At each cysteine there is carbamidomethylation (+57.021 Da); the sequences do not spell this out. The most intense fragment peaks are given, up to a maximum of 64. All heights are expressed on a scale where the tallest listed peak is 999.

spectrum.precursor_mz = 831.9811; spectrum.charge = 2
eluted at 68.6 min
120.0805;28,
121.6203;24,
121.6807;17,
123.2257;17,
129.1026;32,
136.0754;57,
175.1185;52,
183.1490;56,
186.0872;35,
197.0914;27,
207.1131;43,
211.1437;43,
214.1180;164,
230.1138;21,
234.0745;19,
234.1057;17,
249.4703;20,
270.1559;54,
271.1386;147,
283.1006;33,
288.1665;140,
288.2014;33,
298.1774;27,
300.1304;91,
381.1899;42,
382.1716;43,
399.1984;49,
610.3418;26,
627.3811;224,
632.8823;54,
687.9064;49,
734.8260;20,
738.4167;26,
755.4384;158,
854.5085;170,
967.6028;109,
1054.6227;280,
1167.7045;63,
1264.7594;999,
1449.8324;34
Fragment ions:
mz,ion
1264.7594,y11
1054.6227,y9
627.3811,y5
854.5085,y7
214.1180,b2
755.4384,y6
271.1386,b3
300.1304,int(NGQ)
1167.7045,y10
183.1490,int(PL-CO)
632.8823,y11 2+
175.1185,y1
687.9064,y12-H2O 2+
399.1984,b4
211.1437,int(PL)
382.1716,b4-NH3
381.1899,b4-H2O
186.0872,int(GQ)
1449.8324,y13
288.2014,y2
298.1774,int(PLS)
197.0914,b2-NH3
738.4167,y6-NH3
Peptide call: VNGQPLSLVQPEILR
Match confidence: 0.99
Calculated mass: 1661.9465 Da
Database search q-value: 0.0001

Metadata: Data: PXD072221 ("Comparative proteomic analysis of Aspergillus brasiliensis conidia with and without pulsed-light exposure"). Organism(s): Aspergillus brasiliensis CBS 101740. The sample: strain: CBS 101740; material: conidia; treatment: untreated control; dose: 0 J/cm2. The digestion used trypsin. The spectra were recorded on Q Exactive HF.